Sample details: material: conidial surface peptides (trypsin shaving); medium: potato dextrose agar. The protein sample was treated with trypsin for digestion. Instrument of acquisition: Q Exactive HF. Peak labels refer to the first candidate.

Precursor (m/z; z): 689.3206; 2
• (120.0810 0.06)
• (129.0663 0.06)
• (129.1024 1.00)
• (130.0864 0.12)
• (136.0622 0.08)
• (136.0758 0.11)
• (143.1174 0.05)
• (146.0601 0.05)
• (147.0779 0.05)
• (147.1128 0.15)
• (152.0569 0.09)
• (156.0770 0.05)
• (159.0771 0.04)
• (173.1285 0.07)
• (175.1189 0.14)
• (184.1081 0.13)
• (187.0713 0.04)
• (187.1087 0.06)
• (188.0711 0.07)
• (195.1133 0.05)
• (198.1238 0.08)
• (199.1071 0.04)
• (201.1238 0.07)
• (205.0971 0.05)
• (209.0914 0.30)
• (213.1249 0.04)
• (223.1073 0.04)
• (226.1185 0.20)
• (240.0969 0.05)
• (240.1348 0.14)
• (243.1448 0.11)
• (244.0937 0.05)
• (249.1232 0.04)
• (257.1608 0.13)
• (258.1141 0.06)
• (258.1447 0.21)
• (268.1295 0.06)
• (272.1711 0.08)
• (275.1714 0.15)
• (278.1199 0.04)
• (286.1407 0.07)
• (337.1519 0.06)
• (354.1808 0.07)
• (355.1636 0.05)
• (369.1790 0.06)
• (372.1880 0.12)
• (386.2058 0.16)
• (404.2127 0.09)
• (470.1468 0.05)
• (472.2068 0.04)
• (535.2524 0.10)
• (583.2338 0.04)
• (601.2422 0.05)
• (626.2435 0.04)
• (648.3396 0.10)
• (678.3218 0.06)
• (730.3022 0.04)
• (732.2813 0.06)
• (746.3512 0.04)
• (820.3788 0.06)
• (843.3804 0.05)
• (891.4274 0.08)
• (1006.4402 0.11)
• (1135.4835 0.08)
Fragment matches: 147.1128 y1 | 275.1714 y2 | 404.2127 y3 | 535.2524 y4 | 648.3396 y5 | 820.3788 y7 | 891.4274 y8 | 1006.4402 y9 | 1135.4835 y10 | 243.1448 b2 | 372.1880 b3 | 730.3022 b7 | 843.3804 b8 | 129.1024 y1-H2O | 130.0864 y1-NH3 | 257.1608 y2-H2O | 258.1447 y2-NH3 | 386.2058 y3-H2O | 746.3512 y6-NH3 | 226.1185 b2-NH3 | 354.1808 b3-H2O | 355.1636 b3-NH3 | 244.0937 int(DAG) | 286.1407 int(GDL)
What it could be: {"NKEDAGDLMEQK": "high"}
Elemental formula: C55H92N16O23S
Backbone bonds with an ion: 9 of 11
Residues the ladder does not order: N1-K2, G6-D7